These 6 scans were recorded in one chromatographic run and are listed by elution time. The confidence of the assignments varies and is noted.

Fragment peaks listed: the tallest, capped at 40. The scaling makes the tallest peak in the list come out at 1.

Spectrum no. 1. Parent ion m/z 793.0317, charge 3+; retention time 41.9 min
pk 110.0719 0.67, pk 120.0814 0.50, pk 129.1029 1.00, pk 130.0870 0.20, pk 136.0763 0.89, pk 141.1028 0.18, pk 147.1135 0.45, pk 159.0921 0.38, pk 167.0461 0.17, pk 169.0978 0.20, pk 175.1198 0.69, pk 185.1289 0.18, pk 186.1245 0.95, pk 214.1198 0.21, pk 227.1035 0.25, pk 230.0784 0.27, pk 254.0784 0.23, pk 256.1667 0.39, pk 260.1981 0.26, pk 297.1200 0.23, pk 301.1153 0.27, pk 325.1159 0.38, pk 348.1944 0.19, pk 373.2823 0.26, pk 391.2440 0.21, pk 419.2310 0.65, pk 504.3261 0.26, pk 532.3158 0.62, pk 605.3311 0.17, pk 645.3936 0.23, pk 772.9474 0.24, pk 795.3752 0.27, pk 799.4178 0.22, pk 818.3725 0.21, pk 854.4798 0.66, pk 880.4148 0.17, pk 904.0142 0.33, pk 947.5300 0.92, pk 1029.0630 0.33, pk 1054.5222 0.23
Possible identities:
#1 NVYEIHQM(ox)YESSFQTLSER, about even, 60%
Fragment matches:
pk 110.0719 0.67 "imm H", pk 120.0814 0.50 "imm F", pk 129.1029 1.00 "n/a", pk 130.0870 0.20 "n/a", pk 136.0763 0.89 "imm Y", pk 141.1028 0.18 "n/a", pk 147.1135 0.45 "n/a", pk 159.0921 0.38 "n/a", pk 167.0461 0.17 "n/a", pk 169.0978 0.20 "n/a", pk 175.1198 0.69 "y1", pk 185.1289 0.18 "n/a", pk 186.1245 0.95 "a2", pk 214.1198 0.21 "b2", pk 227.1035 0.25 "n/a", pk 230.0784 0.27 "n/a", pk 254.0784 0.23 "n/a", pk 256.1667 0.39 "n/a", pk 260.1981 0.26 "n/a", pk 297.1200 0.23 "n/a", pk 301.1153 0.27 "n/a", pk 325.1159 0.38 "n/a", pk 348.1944 0.19 "n/a", pk 373.2823 0.26 "n/a", pk 391.2440 0.21 "n/a", pk 419.2310 0.65 "n/a", pk 504.3261 0.26 "n/a", pk 532.3158 0.62 "n/a", pk 605.3311 0.17 "y5", pk 645.3936 0.23 "n/a", pk 772.9474 0.24 "n/a", pk 795.3752 0.27 "n/a", pk 799.4178 0.22 "n/a", pk 818.3725 0.21 "n/a", pk 854.4798 0.66 "n/a", pk 880.4148 0.17 "n/a", pk 904.0142 0.33 "n/a", pk 947.5300 0.92 "n/a", pk 1029.0630 0.33 "n/a", pk 1054.5222 0.23 "y9"

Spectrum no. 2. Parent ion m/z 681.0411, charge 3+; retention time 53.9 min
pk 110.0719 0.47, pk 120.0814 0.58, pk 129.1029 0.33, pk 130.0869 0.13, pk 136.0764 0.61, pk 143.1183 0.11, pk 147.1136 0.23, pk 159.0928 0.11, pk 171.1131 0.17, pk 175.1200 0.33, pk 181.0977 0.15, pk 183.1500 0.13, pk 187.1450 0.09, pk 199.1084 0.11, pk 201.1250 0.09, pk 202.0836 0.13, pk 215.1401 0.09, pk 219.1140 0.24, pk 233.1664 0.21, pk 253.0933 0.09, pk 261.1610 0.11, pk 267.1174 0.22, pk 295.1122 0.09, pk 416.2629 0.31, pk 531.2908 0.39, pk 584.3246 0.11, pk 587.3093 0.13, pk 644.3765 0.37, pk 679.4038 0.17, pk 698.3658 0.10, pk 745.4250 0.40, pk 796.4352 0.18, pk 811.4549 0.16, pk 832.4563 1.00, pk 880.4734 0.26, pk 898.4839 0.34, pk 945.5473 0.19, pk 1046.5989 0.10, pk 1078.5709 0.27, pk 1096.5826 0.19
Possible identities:
#1 IFSVHGGLSPTISTLDQIR, almost certain, 99%
Fragment matches:
pk 110.0719 0.47 "imm H", pk 120.0814 0.58 "imm F", pk 129.1029 0.33 "n/a", pk 130.0869 0.13 "n/a", pk 136.0764 0.61 "n/a", pk 143.1183 0.11 "GL-CO internal", pk 147.1136 0.23 "n/a", pk 159.0928 0.11 "n/a", pk 171.1131 0.17 "GL internal", pk 175.1200 0.33 "y1", pk 181.0977 0.15 "PT-H2O internal", pk 183.1500 0.13 "n/a", pk 187.1450 0.09 "TI-CO internal", pk 199.1084 0.11 "PT internal", pk 201.1250 0.09 "LS internal", pk 202.0836 0.13 "n/a", pk 215.1401 0.09 "TI internal", pk 219.1140 0.24 "n/a", pk 233.1664 0.21 "a2", pk 253.0933 0.09 "n/a", pk 261.1610 0.11 "b2", pk 267.1174 0.22 "n/a", pk 295.1122 0.09 "n/a", pk 416.2629 0.31 "y3", pk 531.2908 0.39 "y4", pk 584.3246 0.11 "b5", pk 587.3093 0.13 "n/a", pk 644.3765 0.37 "y5", pk 679.4038 0.17 "n/a", pk 698.3658 0.10 "b7", pk 745.4250 0.40 "y6", pk 796.4352 0.18 "n/a", pk 811.4549 0.16 "b8", pk 832.4563 1.00 "y7", pk 880.4734 0.26 "b9-H2O", pk 898.4839 0.34 "b9", pk 945.5473 0.19 "y8", pk 1046.5989 0.10 "y9", pk 1078.5709 0.27 "b11-H2O", pk 1096.5826 0.19 "b11"

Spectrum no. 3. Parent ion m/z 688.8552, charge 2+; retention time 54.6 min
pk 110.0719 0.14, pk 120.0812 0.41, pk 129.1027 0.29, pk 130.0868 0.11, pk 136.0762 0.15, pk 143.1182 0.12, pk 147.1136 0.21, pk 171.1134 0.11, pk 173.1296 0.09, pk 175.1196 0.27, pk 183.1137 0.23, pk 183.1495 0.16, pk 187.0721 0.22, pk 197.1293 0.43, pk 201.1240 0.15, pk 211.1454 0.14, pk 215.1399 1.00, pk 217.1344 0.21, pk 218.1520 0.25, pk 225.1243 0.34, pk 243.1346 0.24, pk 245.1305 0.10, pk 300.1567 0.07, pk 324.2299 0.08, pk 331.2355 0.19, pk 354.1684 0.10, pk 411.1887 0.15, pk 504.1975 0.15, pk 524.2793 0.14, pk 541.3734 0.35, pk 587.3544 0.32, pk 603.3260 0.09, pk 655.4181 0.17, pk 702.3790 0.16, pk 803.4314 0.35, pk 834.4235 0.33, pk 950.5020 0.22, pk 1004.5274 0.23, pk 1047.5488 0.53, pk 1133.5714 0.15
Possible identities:
#1 LSEPFTDGLLER, almost certain, 99%
Fragment matches:
pk 110.0719 0.14 "n/a", pk 120.0812 0.41 "imm F", pk 129.1027 0.29 "n/a", pk 130.0868 0.11 "n/a", pk 136.0762 0.15 "n/a", pk 143.1182 0.12 "n/a", pk 147.1136 0.21 "n/a", pk 171.1134 0.11 "n/a", pk 173.1296 0.09 "a2", pk 175.1196 0.27 "y1", pk 183.1137 0.23 "b2-H2O", pk 183.1495 0.16 "n/a", pk 187.0721 0.22 "n/a", pk 197.1293 0.43 "n/a", pk 201.1240 0.15 "b2", pk 211.1454 0.14 "n/a", pk 215.1399 1.00 "n/a", pk 217.1344 0.21 "n/a", pk 218.1520 0.25 "n/a", pk 225.1243 0.34 "n/a", pk 243.1346 0.24 "n/a", pk 245.1305 0.10 "n/a", pk 300.1567 0.07 "n/a", pk 324.2299 0.08 "n/a", pk 331.2355 0.19 "n/a", pk 354.1684 0.10 "n/a", pk 411.1887 0.15 "n/a", pk 504.1975 0.15 "n/a", pk 524.2793 0.14 "y9++", pk 541.3734 0.35 "n/a", pk 587.3544 0.32 "y5", pk 603.3260 0.09 "n/a", pk 655.4181 0.17 "n/a", pk 702.3790 0.16 "y6", pk 803.4314 0.35 "y7", pk 834.4235 0.33 "n/a", pk 950.5020 0.22 "y8", pk 1004.5274 0.23 "n/a", pk 1047.5488 0.53 "y9", pk 1133.5714 0.15 "n/a"

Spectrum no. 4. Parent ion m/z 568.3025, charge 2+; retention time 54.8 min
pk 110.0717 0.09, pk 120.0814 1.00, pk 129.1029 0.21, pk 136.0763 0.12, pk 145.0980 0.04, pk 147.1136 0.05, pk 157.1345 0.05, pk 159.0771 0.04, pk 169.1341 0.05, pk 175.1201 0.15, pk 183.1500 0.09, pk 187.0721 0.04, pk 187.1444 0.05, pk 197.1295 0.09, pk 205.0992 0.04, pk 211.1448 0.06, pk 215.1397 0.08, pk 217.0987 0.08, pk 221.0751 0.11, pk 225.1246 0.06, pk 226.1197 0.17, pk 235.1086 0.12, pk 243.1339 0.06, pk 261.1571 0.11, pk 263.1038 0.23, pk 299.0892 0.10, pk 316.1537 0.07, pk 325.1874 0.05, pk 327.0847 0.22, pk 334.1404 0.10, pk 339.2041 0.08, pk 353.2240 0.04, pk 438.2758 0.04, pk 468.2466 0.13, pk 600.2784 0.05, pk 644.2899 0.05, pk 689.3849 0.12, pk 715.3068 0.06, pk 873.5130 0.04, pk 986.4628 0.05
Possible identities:
#1 FDAISDLINK, almost certain, 99%
Fragment matches:
pk 110.0717 0.09 "n/a", pk 120.0814 1.00 "imm F", pk 129.1029 0.21 "y1-H2O", pk 136.0763 0.12 "n/a", pk 145.0980 0.04 "n/a", pk 147.1136 0.05 "y1", pk 157.1345 0.05 "n/a", pk 159.0771 0.04 "DA-CO internal", pk 169.1341 0.05 "n/a", pk 175.1201 0.15 "n/a", pk 183.1500 0.09 "n/a", pk 187.0721 0.04 "DA internal", pk 187.1444 0.05 "n/a", pk 197.1295 0.09 "n/a", pk 205.0992 0.04 "n/a", pk 211.1448 0.06 "n/a", pk 215.1397 0.08 "n/a", pk 217.0987 0.08 "n/a", pk 221.0751 0.11 "n/a", pk 225.1246 0.06 "n/a", pk 226.1197 0.17 "n/a", pk 235.1086 0.12 "a2", pk 243.1339 0.06 "n/a", pk 261.1571 0.11 "y2", pk 263.1038 0.23 "b2", pk 299.0892 0.10 "n/a", pk 316.1537 0.07 "ISD internal", pk 325.1874 0.05 "n/a", pk 327.0847 0.22 "n/a", pk 334.1404 0.10 "b3", pk 339.2041 0.08 "n/a", pk 353.2240 0.04 "n/a", pk 438.2758 0.04 "n/a", pk 468.2466 0.13 "n/a", pk 600.2784 0.05 "n/a", pk 644.2899 0.05 "n/a", pk 689.3849 0.12 "y6", pk 715.3068 0.06 "n/a", pk 873.5130 0.04 "y8", pk 986.4628 0.05 "n/a"

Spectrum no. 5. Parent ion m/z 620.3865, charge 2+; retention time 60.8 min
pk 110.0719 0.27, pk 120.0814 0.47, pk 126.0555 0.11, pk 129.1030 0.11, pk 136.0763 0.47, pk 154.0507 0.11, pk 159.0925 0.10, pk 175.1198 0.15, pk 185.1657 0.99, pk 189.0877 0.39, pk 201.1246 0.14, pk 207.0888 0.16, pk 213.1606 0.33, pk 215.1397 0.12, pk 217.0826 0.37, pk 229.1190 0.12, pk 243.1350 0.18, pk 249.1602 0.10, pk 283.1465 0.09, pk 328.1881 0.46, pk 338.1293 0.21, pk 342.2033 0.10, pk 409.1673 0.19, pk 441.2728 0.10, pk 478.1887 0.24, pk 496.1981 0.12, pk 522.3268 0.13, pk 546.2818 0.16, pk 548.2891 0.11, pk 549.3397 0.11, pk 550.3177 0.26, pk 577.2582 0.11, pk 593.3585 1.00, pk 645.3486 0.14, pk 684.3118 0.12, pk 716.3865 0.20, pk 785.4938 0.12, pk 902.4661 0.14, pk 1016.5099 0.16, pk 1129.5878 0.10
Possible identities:
#1 IELVVTSPLLR, about even, 60%
#2 VELVITSPLLR, less likely, 25%
More than one peptide fits the precursor and some of the fragments.
Fragment matches for the first candidate:
pk 110.0719 0.27 "n/a", pk 120.0814 0.47 "n/a", pk 126.0555 0.11 "n/a", pk 129.1030 0.11 "n/a", pk 136.0763 0.47 "n/a", pk 154.0507 0.11 "n/a", pk 159.0925 0.10 "n/a", pk 175.1198 0.15 "y1", pk 185.1657 0.99 "n/a", pk 189.0877 0.39 "n/a", pk 201.1246 0.14 "n/a", pk 207.0888 0.16 "n/a", pk 213.1606 0.33 "n/a", pk 215.1397 0.12 "a2", pk 217.0826 0.37 "n/a", pk 229.1190 0.12 "n/a", pk 243.1350 0.18 "b2", pk 249.1602 0.10 "n/a", pk 283.1465 0.09 "n/a", pk 328.1881 0.46 "n/a", pk 338.1293 0.21 "n/a", pk 342.2033 0.10 "n/a", pk 409.1673 0.19 "n/a", pk 441.2728 0.10 "n/a", pk 478.1887 0.24 "n/a", pk 496.1981 0.12 "n/a", pk 522.3268 0.13 "n/a", pk 546.2818 0.16 "n/a", pk 548.2891 0.11 "n/a", pk 549.3397 0.11 "n/a", pk 550.3177 0.26 "n/a", pk 577.2582 0.11 "n/a", pk 593.3585 1.00 "n/a", pk 645.3486 0.14 "n/a", pk 684.3118 0.12 "n/a", pk 716.3865 0.20 "n/a", pk 785.4938 0.12 "y7", pk 902.4661 0.14 "n/a", pk 1016.5099 0.16 "n/a", pk 1129.5878 0.10 "n/a"

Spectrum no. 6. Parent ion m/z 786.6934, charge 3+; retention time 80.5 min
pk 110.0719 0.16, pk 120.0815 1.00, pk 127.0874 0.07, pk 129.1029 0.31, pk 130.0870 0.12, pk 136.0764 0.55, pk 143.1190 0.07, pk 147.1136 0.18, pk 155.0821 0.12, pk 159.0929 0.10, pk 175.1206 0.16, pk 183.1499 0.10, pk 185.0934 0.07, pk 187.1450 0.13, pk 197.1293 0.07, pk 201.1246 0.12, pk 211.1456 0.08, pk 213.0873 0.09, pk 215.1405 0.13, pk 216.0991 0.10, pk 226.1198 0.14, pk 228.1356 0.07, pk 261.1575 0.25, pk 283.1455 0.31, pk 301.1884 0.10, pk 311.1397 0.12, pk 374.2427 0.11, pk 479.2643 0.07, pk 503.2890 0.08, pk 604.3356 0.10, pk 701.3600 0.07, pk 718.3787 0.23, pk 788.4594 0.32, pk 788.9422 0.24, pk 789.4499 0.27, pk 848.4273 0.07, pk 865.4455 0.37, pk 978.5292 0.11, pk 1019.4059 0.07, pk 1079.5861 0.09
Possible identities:
#1 FYTTDFDEMETLFNTEINK, highly likely, 90%
Fragment matches:
pk 110.0719 0.16 "n/a", pk 120.0815 1.00 "imm F", pk 127.0874 0.07 "n/a", pk 129.1029 0.31 "y1-H2O", pk 130.0870 0.12 "y1-NH3", pk 136.0764 0.55 "imm Y", pk 143.1190 0.07 "n/a", pk 147.1136 0.18 "y1", pk 155.0821 0.12 "n/a", pk 159.0929 0.10 "n/a", pk 175.1206 0.16 "n/a", pk 183.1499 0.10 "n/a", pk 185.0934 0.07 "n/a", pk 187.1450 0.13 "TL-CO internal", pk 197.1293 0.07 "TL-H2O internal", pk 201.1246 0.12 "n/a", pk 211.1456 0.08 "n/a", pk 213.0873 0.09 "n/a", pk 215.1405 0.13 "TL internal", pk 216.0991 0.10 "NT internal", pk 226.1198 0.14 "n/a", pk 228.1356 0.07 "IN internal", pk 261.1575 0.25 "y2", pk 283.1455 0.31 "a2", pk 301.1884 0.10 "n/a", pk 311.1397 0.12 "b2", pk 374.2427 0.11 "y3", pk 479.2643 0.07 "n/a", pk 503.2890 0.08 "y4", pk 604.3356 0.10 "y5", pk 701.3600 0.07 "y6-NH3", pk 718.3787 0.23 "y6", pk 788.4594 0.32 "n/a", pk 788.9422 0.24 "n/a", pk 789.4499 0.27 "n/a", pk 848.4273 0.07 "y7-NH3", pk 865.4455 0.37 "y7", pk 978.5292 0.11 "y8", pk 1019.4059 0.07 "b8", pk 1079.5861 0.09 "y9"

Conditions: Enzyme: trypsin. Method used for fragmentation: HCD.